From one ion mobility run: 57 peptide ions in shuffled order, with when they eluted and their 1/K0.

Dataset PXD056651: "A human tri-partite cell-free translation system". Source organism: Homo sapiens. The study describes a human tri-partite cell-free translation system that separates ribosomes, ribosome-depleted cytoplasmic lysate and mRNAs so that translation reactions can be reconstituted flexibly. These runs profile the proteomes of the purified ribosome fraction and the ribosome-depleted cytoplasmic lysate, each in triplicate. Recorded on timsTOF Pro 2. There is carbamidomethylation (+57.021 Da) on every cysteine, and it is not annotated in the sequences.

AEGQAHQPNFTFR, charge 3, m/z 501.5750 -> 1/K0 0.776, RT 37.8 min
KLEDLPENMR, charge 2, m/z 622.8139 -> 1/K0 0.915, RT 37.6 min
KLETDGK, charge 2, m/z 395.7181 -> 1/K0 0.749, RT 5.4 min
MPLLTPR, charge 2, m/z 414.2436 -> 1/K0 0.765, RT 52.3 min
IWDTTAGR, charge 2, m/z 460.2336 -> 1/K0 0.779, RT 28.5 min
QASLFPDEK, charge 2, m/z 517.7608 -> 1/K0 0.848, RT 44.6 min
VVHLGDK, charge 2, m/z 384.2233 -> 1/K0 0.723, RT 12.3 min
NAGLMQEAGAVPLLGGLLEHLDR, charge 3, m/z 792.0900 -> 1/K0 1.069, RT 104.7 min
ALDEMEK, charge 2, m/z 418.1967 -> 1/K0 0.750, RT 19.3 min
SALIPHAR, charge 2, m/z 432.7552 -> 1/K0 0.791, RT 21.4 min
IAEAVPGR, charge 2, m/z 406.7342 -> 1/K0 0.718, RT 22.5 min
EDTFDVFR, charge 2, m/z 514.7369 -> 1/K0 0.831, RT 65.7 min
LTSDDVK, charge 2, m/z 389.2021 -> 1/K0 0.720, RT 11.5 min
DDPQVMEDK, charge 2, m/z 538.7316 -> 1/K0 0.831, RT 21.3 min
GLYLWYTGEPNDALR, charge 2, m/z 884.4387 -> 1/K0 1.088, RT 89.7 min
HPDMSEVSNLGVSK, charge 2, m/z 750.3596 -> 1/K0 1.002, RT 43.7 min
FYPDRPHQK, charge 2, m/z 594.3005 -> 1/K0 0.883, RT 11.9 min
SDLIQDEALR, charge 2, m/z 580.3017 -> 1/K0 0.898, RT 50.9 min
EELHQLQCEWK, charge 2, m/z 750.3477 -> 1/K0 0.993, RT 43.0 min
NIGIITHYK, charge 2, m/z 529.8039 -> 1/K0 0.875, RT 38.9 min
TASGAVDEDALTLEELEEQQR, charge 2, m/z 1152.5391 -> 1/K0 1.242, RT 77.8 min
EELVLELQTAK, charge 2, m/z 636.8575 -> 1/K0 0.968, RT 69.6 min
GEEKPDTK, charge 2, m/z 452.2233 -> 1/K0 0.761, RT 3.1 min
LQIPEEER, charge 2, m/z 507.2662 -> 1/K0 0.833, RT 38.5 min
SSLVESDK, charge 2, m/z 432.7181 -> 1/K0 0.751, RT 14.0 min
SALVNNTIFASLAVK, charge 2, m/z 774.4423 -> 1/K0 1.038, RT 93.5 min
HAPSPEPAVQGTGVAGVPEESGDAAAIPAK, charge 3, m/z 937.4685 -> 1/K0 1.014, RT 58.7 min
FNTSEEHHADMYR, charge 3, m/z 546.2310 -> 1/K0 0.854, RT 19.5 min
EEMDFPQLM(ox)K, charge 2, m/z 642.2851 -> 1/K0 0.934, RT 62.3 min
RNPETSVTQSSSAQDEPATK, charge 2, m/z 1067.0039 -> 1/K0 1.167, RT 18.3 min
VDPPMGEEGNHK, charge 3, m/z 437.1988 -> 1/K0 0.745, RT 17.6 min
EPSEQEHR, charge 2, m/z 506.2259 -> 1/K0 0.804, RT 7.3 min
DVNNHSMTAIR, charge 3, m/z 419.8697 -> 1/K0 0.734, RT 23.2 min
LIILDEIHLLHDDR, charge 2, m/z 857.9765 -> 1/K0 1.163, RT 89.0 min
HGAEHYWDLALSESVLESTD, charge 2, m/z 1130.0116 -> 1/K0 1.221, RT 89.2 min
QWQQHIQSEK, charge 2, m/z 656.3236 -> 1/K0 0.921, RT 16.5 min
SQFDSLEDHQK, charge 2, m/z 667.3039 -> 1/K0 0.952, RT 25.9 min
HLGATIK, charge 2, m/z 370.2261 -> 1/K0 0.786, RT 15.0 min
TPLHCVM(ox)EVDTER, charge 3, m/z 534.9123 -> 1/K0 0.789, RT 32.7 min
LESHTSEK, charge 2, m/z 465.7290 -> 1/K0 0.789, RT 3.9 min
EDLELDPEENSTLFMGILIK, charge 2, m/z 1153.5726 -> 1/K0 1.254, RT 104.9 min
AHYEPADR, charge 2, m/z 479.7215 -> 1/K0 0.796, RT 9.2 min
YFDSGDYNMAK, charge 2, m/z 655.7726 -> 1/K0 0.935, RT 44.0 min
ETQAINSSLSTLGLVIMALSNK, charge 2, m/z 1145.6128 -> 1/K0 1.280, RT 105.6 min
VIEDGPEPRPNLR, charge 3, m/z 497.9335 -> 1/K0 0.743, RT 35.0 min
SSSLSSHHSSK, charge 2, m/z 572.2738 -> 1/K0 0.885, RT 0.9 min
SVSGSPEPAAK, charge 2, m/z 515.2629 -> 1/K0 0.805, RT 12.7 min
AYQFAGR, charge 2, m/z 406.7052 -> 1/K0 0.752, RT 24.3 min
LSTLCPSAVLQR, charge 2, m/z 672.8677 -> 1/K0 0.978, RT 65.8 min
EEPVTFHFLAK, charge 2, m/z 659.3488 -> 1/K0 0.960, RT 66.3 min
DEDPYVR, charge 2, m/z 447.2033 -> 1/K0 0.814, RT 21.3 min
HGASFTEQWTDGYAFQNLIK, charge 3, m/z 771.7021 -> 1/K0 1.003, RT 91.5 min
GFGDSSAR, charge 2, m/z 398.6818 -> 1/K0 0.746, RT 12.1 min
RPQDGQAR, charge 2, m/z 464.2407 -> 1/K0 0.772, RT 1.3 min
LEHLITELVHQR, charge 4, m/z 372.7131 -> 1/K0 0.740, RT 54.8 min
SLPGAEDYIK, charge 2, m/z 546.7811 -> 1/K0 0.872, RT 51.7 min
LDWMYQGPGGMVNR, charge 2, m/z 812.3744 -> 1/K0 1.030, RT 76.1 min